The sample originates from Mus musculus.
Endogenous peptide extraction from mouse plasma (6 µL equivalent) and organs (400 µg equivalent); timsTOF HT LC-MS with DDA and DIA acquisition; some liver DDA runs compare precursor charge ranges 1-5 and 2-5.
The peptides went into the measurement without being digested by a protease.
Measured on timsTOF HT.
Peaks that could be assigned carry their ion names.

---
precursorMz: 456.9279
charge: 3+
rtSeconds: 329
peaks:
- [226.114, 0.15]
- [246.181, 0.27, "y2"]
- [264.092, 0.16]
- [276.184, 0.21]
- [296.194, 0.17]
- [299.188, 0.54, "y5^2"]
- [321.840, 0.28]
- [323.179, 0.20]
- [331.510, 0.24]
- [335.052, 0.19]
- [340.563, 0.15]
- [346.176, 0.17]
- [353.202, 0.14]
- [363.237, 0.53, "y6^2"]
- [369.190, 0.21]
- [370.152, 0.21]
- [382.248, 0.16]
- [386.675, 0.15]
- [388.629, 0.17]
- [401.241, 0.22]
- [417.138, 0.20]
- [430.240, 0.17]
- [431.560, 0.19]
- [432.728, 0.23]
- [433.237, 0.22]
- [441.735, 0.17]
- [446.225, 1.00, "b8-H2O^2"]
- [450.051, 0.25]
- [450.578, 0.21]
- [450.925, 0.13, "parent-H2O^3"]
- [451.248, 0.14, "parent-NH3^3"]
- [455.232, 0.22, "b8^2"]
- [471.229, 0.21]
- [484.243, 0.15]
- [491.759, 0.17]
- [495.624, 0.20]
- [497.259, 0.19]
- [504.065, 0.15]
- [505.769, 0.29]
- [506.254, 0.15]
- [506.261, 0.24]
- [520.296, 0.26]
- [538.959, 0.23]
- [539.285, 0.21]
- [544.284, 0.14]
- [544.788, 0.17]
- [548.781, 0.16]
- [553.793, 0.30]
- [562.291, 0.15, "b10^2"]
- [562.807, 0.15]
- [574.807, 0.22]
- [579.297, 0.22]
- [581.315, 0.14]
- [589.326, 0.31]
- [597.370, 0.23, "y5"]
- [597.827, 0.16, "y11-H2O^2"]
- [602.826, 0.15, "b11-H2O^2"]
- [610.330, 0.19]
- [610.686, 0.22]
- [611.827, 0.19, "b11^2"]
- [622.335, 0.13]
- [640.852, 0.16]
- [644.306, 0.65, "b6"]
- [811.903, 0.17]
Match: RSSPTDKHTLVK
Estimated confidence: 0.90
Competing matches: n/a
Chemical formula: C58H101N19O19
Calculated mass: 1367.7521 Da
Mass error: +7.1 ppm
Share of listed intensity explained: 30%
Backbone bonds with an ion: 5 of 11
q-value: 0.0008